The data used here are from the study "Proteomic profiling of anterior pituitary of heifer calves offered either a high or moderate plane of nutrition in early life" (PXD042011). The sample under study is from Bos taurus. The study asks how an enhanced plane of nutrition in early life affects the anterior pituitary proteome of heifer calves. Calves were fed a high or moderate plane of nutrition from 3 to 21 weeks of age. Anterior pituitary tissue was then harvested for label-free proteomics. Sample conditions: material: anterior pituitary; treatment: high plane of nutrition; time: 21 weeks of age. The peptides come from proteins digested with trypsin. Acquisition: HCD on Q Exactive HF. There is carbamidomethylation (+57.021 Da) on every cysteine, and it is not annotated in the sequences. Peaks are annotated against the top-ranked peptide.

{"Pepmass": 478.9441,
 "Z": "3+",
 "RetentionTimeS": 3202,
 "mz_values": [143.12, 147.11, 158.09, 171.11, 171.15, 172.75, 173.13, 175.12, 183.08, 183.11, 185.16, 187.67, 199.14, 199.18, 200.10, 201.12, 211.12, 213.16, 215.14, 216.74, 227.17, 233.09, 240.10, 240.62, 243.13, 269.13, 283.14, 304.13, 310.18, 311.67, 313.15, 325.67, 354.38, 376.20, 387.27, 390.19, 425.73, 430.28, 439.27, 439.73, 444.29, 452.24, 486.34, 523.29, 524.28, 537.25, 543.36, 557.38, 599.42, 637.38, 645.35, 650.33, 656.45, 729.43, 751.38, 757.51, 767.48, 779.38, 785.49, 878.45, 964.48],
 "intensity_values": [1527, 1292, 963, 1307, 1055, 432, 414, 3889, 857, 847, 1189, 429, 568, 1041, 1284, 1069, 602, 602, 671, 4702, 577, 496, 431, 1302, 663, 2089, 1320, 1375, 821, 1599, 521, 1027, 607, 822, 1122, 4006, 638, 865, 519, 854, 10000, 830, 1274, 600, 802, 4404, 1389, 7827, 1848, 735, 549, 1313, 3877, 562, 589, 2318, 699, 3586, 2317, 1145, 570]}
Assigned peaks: {"175.12": "y1", "387.27": "y3", "444.29": "y4", "557.38": "y5", "656.45": "y6", "785.49": "y7", "240.62": "b4^2", "537.25": "b5", "269.13": "b5^2", "650.33": "b6", "325.67": "b6^2", "779.38": "b7", "390.19": "b7^2", "878.45": "b8", "439.73": "b8^2", "158.09": "y1-17", "767.48": "y7-18", "211.12": "b2-17", "143.12": "internal GL-28", "171.11": "internal GL", "185.16": "internal VL-28", "213.16": "internal VL", "215.14": "internal LE-28", "243.13": "internal LE"}
Rank 1: ARDHGLEVLGLVR [confident]
Modified residues: none; Calculated mass: 1433.8103 Da; Precursor error: +0.1 ppm; Bonds covered: 8 of 12; Organism: Bos taurus; Order taken from the database: A1-H4, L11-V12